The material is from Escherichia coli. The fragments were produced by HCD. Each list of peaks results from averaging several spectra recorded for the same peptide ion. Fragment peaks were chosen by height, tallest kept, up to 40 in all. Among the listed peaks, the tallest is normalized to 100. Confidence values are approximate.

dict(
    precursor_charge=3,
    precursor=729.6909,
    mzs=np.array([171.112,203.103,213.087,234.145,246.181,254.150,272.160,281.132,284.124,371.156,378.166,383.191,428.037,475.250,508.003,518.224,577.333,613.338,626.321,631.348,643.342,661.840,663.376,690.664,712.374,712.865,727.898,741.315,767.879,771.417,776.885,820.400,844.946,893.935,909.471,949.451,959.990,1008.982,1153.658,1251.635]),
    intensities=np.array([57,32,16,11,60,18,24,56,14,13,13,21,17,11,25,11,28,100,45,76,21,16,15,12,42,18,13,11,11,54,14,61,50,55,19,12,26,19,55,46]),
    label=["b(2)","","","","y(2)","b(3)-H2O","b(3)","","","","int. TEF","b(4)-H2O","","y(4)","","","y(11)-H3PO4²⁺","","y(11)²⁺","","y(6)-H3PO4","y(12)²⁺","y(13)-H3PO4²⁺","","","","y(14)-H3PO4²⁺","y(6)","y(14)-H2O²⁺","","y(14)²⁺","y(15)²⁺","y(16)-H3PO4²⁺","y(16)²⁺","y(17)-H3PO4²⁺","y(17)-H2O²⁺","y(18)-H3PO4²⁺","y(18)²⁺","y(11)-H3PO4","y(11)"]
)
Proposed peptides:
#1 VATEFSETAPATLKS(+79.97)VNDVK (95%)
Theoretical neutral mass: 2186.0508 Da; Matched intensity: 59%; Species: Escherichia coli